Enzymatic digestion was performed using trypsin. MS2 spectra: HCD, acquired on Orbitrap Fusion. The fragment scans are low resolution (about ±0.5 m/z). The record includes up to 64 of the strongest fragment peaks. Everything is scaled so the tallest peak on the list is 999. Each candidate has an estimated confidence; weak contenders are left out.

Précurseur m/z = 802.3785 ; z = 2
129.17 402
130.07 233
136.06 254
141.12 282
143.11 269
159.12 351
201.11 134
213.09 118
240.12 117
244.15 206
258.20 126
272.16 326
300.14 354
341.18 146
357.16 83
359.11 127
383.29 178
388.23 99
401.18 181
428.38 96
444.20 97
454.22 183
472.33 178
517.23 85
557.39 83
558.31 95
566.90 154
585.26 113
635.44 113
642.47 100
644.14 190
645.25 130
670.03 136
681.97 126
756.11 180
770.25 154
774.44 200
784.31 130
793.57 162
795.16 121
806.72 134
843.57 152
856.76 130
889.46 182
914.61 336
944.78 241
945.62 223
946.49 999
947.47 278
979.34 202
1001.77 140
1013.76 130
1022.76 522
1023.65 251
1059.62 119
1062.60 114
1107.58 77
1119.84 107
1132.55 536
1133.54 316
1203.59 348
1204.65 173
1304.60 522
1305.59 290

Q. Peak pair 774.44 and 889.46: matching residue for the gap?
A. Difference 115.02, in line with aspartate (D) (residue mass 115.03).

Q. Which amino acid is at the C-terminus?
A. Arginine, written R.

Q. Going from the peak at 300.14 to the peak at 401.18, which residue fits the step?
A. The match is threonine (T): gap 101.04, residue mass 101.05.

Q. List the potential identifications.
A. LWTAWGDEQENVR - 99%

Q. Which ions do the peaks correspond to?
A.
- y8, 946.49
- y9, 1132.55
- y11, 1304.60
- b2, 300.14
- imm W, 159.12
- y10, 1203.59
- a2, 272.16
- y9 13C, 1133.54
- y11 13C, 1305.59
- y8 13C, 947.47
- y6, 774.44
- b4-H2O, 454.22
- y7, 889.46
- b3, 401.18
- b4, 472.33
- b3-H2O, 383.29
- y10 13C, 1204.65
- parent-H2O++, 793.57
- y9++, 566.90
- y3, 388.23
- y4, 517.23

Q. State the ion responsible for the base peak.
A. The signal at m/z 946.49 corresponds to y8, namely the last 8 residues (GDEQENVR), charge 1+.

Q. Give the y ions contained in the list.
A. y3, y4, y6, y7, y8, y9, y10 and y11.